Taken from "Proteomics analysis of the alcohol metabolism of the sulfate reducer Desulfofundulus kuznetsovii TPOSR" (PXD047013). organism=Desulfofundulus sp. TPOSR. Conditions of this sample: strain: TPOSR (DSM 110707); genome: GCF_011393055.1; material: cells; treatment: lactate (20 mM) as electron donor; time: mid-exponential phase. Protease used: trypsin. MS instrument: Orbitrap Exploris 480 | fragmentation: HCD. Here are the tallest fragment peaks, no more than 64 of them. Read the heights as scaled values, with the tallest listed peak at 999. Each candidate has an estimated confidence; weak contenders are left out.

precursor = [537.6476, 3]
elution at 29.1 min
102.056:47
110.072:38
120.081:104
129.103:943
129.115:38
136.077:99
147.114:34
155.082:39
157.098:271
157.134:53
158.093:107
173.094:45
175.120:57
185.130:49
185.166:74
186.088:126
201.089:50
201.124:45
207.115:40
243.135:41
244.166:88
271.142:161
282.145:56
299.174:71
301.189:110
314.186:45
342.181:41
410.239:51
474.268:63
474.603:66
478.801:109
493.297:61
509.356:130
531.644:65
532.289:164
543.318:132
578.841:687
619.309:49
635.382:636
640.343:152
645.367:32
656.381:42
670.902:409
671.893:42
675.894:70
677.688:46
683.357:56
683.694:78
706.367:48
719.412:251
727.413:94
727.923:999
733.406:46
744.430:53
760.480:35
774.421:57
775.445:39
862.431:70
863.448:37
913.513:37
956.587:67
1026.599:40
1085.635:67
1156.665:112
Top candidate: no reliable match
Measured neutral mass: 1609.921 Da